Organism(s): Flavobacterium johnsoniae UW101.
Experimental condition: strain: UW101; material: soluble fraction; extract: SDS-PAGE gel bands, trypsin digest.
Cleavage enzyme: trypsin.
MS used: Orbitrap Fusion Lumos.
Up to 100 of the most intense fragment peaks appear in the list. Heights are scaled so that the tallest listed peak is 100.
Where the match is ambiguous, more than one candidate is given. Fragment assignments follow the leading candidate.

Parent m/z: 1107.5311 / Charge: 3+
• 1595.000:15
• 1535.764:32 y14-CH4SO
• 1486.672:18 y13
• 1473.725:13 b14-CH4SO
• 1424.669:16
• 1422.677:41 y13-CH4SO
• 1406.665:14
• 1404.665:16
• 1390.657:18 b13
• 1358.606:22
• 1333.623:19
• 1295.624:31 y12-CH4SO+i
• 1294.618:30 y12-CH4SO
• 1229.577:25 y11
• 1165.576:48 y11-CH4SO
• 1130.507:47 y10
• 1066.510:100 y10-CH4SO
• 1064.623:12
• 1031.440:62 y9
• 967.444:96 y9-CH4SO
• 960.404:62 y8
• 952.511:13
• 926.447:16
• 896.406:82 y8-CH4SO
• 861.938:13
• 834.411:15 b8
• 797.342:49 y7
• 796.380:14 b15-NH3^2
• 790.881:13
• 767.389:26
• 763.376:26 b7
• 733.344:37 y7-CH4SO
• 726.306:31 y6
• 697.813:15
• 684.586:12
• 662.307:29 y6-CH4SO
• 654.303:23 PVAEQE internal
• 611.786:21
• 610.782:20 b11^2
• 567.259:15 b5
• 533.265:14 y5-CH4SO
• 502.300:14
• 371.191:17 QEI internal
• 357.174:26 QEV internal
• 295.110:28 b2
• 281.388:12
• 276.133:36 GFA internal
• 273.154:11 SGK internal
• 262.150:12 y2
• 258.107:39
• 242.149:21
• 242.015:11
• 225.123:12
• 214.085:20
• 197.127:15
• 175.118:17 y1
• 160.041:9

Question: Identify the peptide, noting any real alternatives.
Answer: FM[+15.9949]SGKPVAEQEIGFALLQEVVAYAETSM[+15.9949]SR (90%)

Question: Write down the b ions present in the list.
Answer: b2, b5, b7, b8, b11 and b13.